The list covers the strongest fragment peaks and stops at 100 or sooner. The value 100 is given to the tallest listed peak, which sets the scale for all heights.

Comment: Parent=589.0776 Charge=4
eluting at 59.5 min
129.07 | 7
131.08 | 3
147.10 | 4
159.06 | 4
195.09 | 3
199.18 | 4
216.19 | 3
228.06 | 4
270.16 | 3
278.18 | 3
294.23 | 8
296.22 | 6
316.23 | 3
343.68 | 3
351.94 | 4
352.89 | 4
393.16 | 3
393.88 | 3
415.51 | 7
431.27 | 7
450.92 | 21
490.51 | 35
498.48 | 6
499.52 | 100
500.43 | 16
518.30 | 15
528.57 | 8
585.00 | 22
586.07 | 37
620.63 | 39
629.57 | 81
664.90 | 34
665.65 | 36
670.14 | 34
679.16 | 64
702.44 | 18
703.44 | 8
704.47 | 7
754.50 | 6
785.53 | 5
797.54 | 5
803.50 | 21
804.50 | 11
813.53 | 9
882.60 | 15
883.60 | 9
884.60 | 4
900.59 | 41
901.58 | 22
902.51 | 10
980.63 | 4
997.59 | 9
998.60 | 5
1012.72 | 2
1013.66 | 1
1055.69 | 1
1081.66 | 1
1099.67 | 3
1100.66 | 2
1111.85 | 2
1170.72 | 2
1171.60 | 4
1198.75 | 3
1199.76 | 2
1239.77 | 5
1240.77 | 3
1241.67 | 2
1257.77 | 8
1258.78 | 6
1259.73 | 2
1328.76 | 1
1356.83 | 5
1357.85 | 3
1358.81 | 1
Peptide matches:
1. ASSKDAIRLLDSVPPTAISHFK (0.99)
Mods: none; Chemical formula: C105H173N29O32; Error: +0.5 ppm; Explained intensity: 75%; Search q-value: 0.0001; Protein match: Nucleolar RNA helicase 2 (DDX21, Q9NR30); Residues: 574-595; Order not shown by the fragments: A1-S2, S3-R8
Ion assignments: 147.10 (y1); 294.23 (y2); 431.27 (y3); 216.19 (y3^2+); 518.30 (y4); 316.23 (y5^2+); 702.44 (y6); 351.94 (y6^2+); 803.50 (y7); 900.59 (y8); 450.92 (y8^2+); 997.59 (y9); 499.52 (y9^2+); 159.06 (b2); 415.51 (b8^2+); 1055.69 (b10); 528.57 (b10^2+); 1170.72 (b11); 586.07 (b11^2+); 1257.77 (b12); 629.57 (b12^2+); 1356.83 (b13); 679.16 (b13^2+); 129.07 (y1-H2O); 785.53 (y7-H2O); 882.60 (y8-H2O); 980.63 (y9-NH3); 228.06 (b3-H2O); 1239.77 (b12-H2O); 620.63 (b12-H2O^2+); 670.14 (b13-H2O^2+); 131.08 (a2); 585.00 (precursor-H2O^4+); 703.44 (y6 isotope); 804.50 (y7 isotope); 883.60 (y8-H2O isotope); 901.58 (y8 isotope); 998.60 (y9 isotope); 1240.77 (b12-H2O isotope); 1258.78 (b12 isotope); 1357.85 (b13 isotope)

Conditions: The sample originates from Homo sapiens. Experimental condition: strain: HEK293T; material: cells; extract: GFP-Trap immunoprecipitate, on-bead tryptic digest. Digestion enzyme: trypsin. Spectra from Orbitrap Fusion, fragmentation method HCD. Low-resolution MS/MS; allow 0.5 m/z on fragment masses.